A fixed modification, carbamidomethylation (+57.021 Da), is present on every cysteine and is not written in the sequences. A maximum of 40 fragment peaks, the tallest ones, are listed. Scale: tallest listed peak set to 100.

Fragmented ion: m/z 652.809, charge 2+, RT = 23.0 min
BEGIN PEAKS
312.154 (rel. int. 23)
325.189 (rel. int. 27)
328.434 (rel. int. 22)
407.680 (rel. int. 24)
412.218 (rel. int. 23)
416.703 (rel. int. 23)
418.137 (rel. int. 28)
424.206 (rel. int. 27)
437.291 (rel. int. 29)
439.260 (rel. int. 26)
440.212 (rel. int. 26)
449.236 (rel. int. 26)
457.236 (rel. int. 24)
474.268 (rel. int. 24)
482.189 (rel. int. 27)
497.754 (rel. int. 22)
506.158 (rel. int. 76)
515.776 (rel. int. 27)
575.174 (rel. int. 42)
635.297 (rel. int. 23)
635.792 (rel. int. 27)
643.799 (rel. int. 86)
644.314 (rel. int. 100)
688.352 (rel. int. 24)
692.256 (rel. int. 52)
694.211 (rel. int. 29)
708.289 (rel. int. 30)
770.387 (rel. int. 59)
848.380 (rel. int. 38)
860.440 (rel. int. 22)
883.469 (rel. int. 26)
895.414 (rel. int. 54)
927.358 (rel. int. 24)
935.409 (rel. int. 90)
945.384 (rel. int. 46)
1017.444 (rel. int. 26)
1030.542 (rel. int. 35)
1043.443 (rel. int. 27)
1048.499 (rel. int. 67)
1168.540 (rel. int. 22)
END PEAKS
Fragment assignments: y6 = 688.352 | y7 +C = 848.380 | y8 +S = 935.409 | y9 +L = 1048.499 | b4 = 457.236 | b4-NH3 = 440.212 | b9-H2O = 1043.443 | precursor-H2O++ = 643.799
Top candidate: QQLSCDTEVPK
ID confidence: high
PTMs: only the fixed ones
Calculated monoisotopic mass: 1303.6078 Da
Cleavages seen: 4 of 10
Protein match: Complement C3-like (LOC115157304, A0A673WXD8)
Neutral mass: 1303.603 Da
Residues whose order the peaks leave open: D6-K11

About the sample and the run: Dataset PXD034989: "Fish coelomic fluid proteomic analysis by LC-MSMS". Enzymatic digestion was performed using trypsin. Instrument of acquisition: timsTOF Pro.